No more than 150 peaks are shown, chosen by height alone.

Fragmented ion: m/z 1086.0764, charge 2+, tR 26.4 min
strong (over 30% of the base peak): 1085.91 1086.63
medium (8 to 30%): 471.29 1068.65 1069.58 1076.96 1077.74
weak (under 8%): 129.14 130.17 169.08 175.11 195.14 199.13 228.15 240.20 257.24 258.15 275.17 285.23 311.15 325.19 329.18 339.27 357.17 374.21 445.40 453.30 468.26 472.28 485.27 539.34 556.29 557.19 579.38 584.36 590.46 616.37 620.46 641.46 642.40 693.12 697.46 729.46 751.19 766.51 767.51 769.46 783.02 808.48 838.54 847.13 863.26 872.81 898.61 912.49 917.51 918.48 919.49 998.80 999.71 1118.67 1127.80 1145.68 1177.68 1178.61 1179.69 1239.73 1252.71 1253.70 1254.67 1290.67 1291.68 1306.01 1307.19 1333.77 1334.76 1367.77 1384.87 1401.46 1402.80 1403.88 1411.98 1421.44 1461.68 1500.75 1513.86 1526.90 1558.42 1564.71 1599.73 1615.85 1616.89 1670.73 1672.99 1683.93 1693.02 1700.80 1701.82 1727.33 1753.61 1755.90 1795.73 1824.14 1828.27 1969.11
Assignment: VKEAQPGQSQVSYQGLPVQK
Conf.: 0.98
Not ruled out: -
PTMs: none
Molecular formula: C95H155N27O31
Calculated monoisotopic mass: 2170.1382 Da
Bonds covered: 11 of 19
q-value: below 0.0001
Protein: Latent-transforming growth factor beta-binding protein 1 (Ltbp1, Q8CG19)
Position in protein: 503-522
Taxon: Mus musculus
Precursor neutral mass: 2170.138 Da
Matched peaks:
y1-18: 129.14
b2: 228.15
y2-18: 257.24
y2-17: 258.15
y2: 275.17
a3: 329.18
b3-18: 339.27
y3: 374.21
y4-18: 453.30
y4: 471.29
y4 13C: 472.28
b5-17: 539.34
b5: 556.29
b5 13C: 557.19
y5: 584.36
y6: 641.46
y6 13C: 642.40
y7: 769.46
y15^2: 808.48
b8: 838.54
precursor-18^2: 1076.96
y10: 1118.67
b12: 1239.73
y12: 1333.77
y12 13C: 1334.76
b13-18: 1384.87
b13: 1402.80
b13 13C: 1403.88
y14-18: 1500.75
y15: 1615.85
y15 13C: 1616.89
b16: 1700.80
b16 13C: 1701.82

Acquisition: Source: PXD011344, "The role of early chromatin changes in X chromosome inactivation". Sample origin: Mus musculus. Conditions of this sample: strain: TX1072 female embryonic stem cell line or derived clone; material: embryonic stem cell nuclear extract; extract: anti-FLAG immunoprecipitation, on-bead digest. Proteins were digested with trypsin. These are HCD spectra acquired on Orbitrap Fusion. Fragments were measured at unit resolution, so match them within 0.5 m/z.